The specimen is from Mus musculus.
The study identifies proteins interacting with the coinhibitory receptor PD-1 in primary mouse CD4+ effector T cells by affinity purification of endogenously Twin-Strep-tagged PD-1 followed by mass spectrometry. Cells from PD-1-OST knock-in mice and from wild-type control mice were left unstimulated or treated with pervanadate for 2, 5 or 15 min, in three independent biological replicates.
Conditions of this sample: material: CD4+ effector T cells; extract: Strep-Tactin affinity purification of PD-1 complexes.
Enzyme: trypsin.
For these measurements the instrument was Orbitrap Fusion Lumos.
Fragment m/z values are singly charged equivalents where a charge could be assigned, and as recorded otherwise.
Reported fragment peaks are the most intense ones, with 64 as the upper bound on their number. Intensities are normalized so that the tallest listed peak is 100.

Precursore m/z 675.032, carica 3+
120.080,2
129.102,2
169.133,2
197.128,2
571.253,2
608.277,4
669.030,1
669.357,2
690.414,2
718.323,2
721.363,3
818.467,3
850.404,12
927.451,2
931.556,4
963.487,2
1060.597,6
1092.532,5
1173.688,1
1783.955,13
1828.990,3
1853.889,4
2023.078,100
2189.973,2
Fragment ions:
mz,ion
129.102,y1-H2O
608.277,b5
669.030,p-H2O+++
669.357,p-NH3+++
690.414,y6
721.363,b6
818.467,y7
850.404,b7
931.556,y8
963.487,b8
1060.597,y9
1092.532,b9
1173.688,y10
1828.990,y16
2023.078,p
Best match: (+57.02)-HGVQELEIELQSQLSKK
ID confidence: less likely
Could also be: H(+57.02)GVQELEIELQSQLSKK (less likely); HGVQE(+57.02)LEIELQSQLSKK (less likely)
Positional isomers that this scan does not fully resolve.
Observed mass: 2022.074 Da